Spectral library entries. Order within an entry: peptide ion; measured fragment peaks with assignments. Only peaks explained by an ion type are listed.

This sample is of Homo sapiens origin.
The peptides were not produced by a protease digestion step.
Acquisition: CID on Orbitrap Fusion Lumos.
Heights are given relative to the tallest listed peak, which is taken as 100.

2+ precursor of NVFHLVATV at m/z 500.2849
173.092 -- 4 (int(AT))
186.123 -- 24 (a2)
201.123 -- 9 (y2-H2O)
214.118 -- 16 (b2)
219.133 -- 24 (y2)
272.160 -- 17 (y3-H2O)
290.170 -- 26 (y3)
432.740 -- 13 (b8-H2O^2)
433.235 -- 15 (b8-NH3^2)
434.257 -- 4 (y8-H2O^2)
441.746 -- 53 (b8^2)
611.330 -- 4 (b5)
621.374 -- 3 (y6-H2O)
710.399 -- 100 (b6)
768.438 -- 27 (y7-H2O)
781.432 -- 47 (b7)
786.444 -- 40 (y7)
864.479 -- 11 (b8-H2O)
882.483 -- 40 (b8)
Chance of being right: 0.99

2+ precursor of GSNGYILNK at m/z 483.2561
147.113 -- 8 (y1)
244.129 -- 16 (y2-NH3)
261.155 -- 72 (y2)
298.113 -- 8 (b4-H2O)
299.098 -- 8 (b4-NH3)
316.124 -- 18 (b4)
357.212 -- 10 (y3-NH3)
374.239 -- 76 (y3)
411.229 -- 100 (y7^2)
461.176 -- 18 (b5-H2O)
462.162 -- 23 (b5-NH3)
487.324 -- 39 (y4)
574.264 -- 17 (b6-H2O)
575.248 -- 22 (b6-NH3)
592.271 -- 33 (b6)
650.387 -- 60 (y5)
687.351 -- 29 (b7-H2O)
688.329 -- 30 (b7-NH3)
705.355 -- 45 (b7)
707.409 -- 94 (y6)
802.376 -- 23 (b8-NH3)
804.421 -- 8 (y7-NH3)
821.452 -- 41 (y7)
Chance of being right: 0.99